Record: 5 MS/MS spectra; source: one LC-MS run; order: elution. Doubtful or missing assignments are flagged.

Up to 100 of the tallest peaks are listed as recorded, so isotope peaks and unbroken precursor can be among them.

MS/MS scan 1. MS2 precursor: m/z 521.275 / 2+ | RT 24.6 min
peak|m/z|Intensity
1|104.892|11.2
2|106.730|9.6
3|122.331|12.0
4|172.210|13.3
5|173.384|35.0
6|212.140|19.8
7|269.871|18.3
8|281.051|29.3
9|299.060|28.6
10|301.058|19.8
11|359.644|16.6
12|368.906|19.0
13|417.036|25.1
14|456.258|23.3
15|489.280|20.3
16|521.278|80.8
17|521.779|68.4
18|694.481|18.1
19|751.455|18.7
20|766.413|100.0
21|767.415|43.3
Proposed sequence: M[+15.9949]KPFIFDK
Confidence in the match: 0.60
What each peak is: 766.413 [y6] | 521.278 [p(2+)] | 521.779 [p(2+) 13C] | 767.415 [y6 13C] | 456.258 [b4-CH4SO] | 489.280 [p-CH4SO(2+)] | 212.140 [b2-CH4SO]

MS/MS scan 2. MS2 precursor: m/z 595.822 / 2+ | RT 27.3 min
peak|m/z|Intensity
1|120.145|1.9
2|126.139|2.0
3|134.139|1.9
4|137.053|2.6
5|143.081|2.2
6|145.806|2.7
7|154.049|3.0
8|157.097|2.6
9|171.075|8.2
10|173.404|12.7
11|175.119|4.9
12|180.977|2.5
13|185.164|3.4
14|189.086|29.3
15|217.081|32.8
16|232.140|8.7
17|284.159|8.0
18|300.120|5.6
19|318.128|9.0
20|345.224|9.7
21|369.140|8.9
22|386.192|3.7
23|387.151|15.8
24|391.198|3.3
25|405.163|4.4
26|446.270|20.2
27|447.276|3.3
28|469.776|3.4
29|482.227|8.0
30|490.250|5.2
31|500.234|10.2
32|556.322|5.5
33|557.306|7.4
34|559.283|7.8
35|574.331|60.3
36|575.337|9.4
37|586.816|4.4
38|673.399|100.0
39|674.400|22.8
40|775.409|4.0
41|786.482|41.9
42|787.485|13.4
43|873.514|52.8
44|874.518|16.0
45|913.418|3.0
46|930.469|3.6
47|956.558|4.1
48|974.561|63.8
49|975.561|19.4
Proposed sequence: SETSLVQTIGR
Confidence in the match: 0.99
What each peak is: 673.399 [y6] | 974.561 [y9] | 574.331 [y5] | 873.514 [y8] | 786.482 [y7] | 217.081 [b2] | 189.086 [a2] | 674.400 [y6 13C] | 446.270 [y4] | 975.561 [y9 13C] | 874.518 [y8 13C] | 387.151 [b4-H2O] | 787.485 [y7 13C] | 500.234 [b5-H2O] | 345.224 [y3] | 575.337 [y5 13C] | 318.128 [b3] | 232.140 [y2] | 557.306 [y5-NH3] | 300.120 [b3-H2O] | 556.322 [y5-H2O] | 175.119 [y1] | 586.816 [p-H2O(2+)] | 405.163 [b4] | 956.558 [y9-H2O] | 447.276 [y4 13C]

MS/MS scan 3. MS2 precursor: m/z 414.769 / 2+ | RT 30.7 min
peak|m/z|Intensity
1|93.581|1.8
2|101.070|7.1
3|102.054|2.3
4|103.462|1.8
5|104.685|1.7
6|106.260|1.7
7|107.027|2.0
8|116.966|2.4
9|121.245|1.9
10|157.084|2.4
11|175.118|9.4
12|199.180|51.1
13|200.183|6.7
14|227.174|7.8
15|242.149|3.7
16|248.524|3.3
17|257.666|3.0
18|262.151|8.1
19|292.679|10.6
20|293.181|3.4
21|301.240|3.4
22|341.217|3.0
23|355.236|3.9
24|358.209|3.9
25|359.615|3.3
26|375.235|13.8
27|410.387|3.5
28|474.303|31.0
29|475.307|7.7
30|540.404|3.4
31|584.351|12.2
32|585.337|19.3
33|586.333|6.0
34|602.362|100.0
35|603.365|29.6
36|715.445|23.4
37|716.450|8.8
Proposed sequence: IIQVLSR
Confidence in the match: 0.99
What each peak is: 602.362 [y5] | 199.180 [a2] | 474.303 [y4] | 603.365 [y5 13C] | 715.445 [y6] | 585.337 [y5-NH3] | 375.235 [y3] | 584.351 [y5-H2O] | 292.679 [y5-H2O(2+)] | 175.118 [y1] | 716.450 [y6 13C] | 262.151 [y2] | 227.174 [b2] | 475.307 [y4 13C] | 101.070 [immonium Q] | 200.183 [a2 13C] | 355.236 [b3] | 358.209 [y3-NH3] | 242.149 [IQ internal] | 293.181 [y5-H2O(2+) 13C] | 341.217 [IQV internal]

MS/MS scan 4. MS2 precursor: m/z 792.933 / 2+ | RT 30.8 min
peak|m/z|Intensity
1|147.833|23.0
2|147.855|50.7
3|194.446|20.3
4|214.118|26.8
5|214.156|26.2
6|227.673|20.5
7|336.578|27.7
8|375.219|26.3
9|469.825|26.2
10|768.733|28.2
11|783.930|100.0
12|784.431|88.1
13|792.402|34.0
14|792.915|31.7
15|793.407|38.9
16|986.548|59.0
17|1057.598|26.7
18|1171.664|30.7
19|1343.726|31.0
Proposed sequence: QIATNAGLEGGVVVEK
Confidence in the match: 0.90
What each peak is: 783.930 [p-H2O(2+)] | 784.431 [p-H2O(2+) 13C] | 986.548 [y10] | 1343.726 [y14] | 214.118 [GGV internal] | 1057.598 [y11] | 375.219 [y3] | 214.156 [a2]

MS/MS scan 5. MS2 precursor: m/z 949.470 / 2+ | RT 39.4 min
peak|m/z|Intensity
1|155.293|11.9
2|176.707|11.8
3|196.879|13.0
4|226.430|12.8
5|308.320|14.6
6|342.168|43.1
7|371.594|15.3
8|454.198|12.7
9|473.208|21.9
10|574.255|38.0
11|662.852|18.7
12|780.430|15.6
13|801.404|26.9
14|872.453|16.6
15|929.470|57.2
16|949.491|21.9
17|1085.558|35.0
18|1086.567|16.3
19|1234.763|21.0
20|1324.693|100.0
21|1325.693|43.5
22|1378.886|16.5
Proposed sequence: [+42.0106]-AIDMTPAAGVGAPTDLEAR
Confidence in the match: 0.90
What each peak is: 1324.693 [y14] | 929.470 [y9] | 1325.693 [y14 13C] | 342.168 [b3] | 574.255 [b5] | 1085.558 [y11] | 801.404 [y7] | 473.208 [b4] | 662.852 [y14(2+)] | 872.453 [y8] | 1086.567 [y11 13C]

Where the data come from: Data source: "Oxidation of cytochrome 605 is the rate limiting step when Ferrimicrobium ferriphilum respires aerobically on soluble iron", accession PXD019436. Species sampled: Ferrimicrobium acidiphilum DSM 19497. Conditions of this sample: strain: DSM 19497; material: cells. The protein sample was treated with trypsin for digestion. How were the spectra acquired? On Orbitrap Fusion, using HCD.